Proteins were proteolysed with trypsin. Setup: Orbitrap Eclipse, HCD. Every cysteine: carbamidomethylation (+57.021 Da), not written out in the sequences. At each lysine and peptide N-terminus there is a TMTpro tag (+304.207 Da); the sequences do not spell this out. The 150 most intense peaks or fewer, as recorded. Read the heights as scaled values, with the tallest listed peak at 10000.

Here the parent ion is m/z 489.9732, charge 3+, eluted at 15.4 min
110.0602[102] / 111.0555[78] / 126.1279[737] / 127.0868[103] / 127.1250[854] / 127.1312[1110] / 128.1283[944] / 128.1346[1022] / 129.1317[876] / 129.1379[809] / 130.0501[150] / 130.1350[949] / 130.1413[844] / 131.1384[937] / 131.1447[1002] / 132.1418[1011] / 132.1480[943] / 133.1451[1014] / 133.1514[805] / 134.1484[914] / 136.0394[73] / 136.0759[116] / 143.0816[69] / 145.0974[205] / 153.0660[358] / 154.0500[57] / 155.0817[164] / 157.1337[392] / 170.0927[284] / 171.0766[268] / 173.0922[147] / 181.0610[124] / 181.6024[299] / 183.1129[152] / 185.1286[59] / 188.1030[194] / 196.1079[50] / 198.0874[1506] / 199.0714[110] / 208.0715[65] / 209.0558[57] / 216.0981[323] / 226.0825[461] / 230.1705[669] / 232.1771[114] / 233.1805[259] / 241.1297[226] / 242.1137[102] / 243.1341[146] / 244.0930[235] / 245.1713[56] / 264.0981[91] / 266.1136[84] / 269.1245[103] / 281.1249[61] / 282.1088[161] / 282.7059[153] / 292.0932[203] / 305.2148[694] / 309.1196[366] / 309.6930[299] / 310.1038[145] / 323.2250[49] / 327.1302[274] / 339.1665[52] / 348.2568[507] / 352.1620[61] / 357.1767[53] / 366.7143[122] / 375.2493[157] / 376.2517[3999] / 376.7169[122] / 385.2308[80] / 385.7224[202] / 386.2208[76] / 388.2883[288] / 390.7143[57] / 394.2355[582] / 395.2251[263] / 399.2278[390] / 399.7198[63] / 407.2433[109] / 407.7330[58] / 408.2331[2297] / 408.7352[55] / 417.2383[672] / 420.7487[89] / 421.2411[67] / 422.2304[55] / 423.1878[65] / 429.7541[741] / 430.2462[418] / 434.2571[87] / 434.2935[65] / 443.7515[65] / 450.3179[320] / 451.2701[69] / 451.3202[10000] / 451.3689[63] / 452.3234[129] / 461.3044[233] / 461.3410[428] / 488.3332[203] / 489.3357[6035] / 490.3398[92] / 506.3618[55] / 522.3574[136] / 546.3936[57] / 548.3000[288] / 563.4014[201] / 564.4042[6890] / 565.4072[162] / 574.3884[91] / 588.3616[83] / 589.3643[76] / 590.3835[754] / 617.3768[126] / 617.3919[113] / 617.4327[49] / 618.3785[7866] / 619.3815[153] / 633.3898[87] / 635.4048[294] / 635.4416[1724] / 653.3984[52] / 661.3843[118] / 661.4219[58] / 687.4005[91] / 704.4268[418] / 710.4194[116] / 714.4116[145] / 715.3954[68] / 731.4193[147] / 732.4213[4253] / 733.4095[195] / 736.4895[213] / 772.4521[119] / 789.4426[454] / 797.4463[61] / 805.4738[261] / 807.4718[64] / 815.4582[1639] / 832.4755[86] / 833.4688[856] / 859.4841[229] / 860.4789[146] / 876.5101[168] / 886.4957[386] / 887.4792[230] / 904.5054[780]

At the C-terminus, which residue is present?
Lysine, i.e. K.

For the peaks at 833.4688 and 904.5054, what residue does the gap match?
The distance between the peaks is 71.0366, which fits the residue mass of alanine (A), 71.0371.

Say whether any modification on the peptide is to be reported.
None to report.

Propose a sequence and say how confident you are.
ALENTAIK
Est. probability: 99%

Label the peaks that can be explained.
451.3202 → y1
564.4042 → y2
282.7059 → y2(2+)
635.4416 → y3
736.4895 → y4
376.2517 → b1
618.3785 → b3
732.4213 → b4
833.4688 → b5
904.5054 → b6
434.2935 → y1-NH3
546.3936 → y2-H2O
617.4327 → y3-H2O
714.4116 → b4-H2O
715.3954 → b4-NH3
815.4582 → b5-H2O
886.4957 → b6-H2O
887.4792 → b6-NH3
348.2568 → a1
461.3410 → a2
590.3835 → a3
704.4268 → a4
805.4738 → a5
876.5101 → a6
145.0974 → int TA-CO
155.0817 → int TA-H2O
157.1337 → int AI-CO
173.0922 → int TA
185.1286 → int AI
188.1030 → int NT-CO
198.0874 → int NT-H2O
216.0981 → int NT
226.0825 → int EN-H2O
243.1341 → int LE
244.0930 → int EN
339.1665 → int LEN-H2O
357.1767 → int LEN
305.2148 → whole tag
126.1279 → tag reporter
127.1250 → tag reporter
127.1312 → tag reporter
128.1283 → tag reporter
128.1346 → tag reporter
129.1317 → tag reporter
129.1379 → tag reporter
130.1350 → tag reporter
130.1413 → tag reporter
131.1384 → tag reporter
131.1447 → tag reporter
132.1418 → tag reporter
132.1480 → tag reporter
133.1451 → tag reporter
133.1514 → tag reporter
134.1484 → tag reporter
452.3234 → y1 M+1
565.4072 → y2 M+1
619.3815 → b3 M+1

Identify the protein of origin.
Tripeptidyl-peptidase 2 (Tpp2, Q64514), residues 481 to 488.

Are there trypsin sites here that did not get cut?
None.

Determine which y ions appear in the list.
y1, y2, y3 and y4.